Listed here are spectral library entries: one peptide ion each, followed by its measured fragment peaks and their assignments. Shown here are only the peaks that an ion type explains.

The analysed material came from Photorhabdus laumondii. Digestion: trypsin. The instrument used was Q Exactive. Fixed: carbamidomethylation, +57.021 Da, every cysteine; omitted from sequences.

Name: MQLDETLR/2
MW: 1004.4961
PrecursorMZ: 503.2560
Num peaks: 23
84.045 28 imm(E-H2O)
86.097 69 imm(L/I)
88.040 48 imm(D)
101.072 33 imm(Q)
104.053 999 imm(M)
175.119 118 y1
232.112 32 a2
243.080 167 b2-NH3
245.077 19 internal DE
260.106 359 b2
271.177 17 y2-NH3
288.203 24 y2
308.160 17 y5-H2O 2+
373.191 18 b3
389.251 83 y3
428.730 142 y7-H2O 2+
494.744 22 prec-NH3 2+
500.284 16 y4-H2O
518.294 194 y4
633.321 290 y5
746.405 693 y6
857.438 173 y7-NH3
874.464 120 y7
Confidence in the match: confident, 99%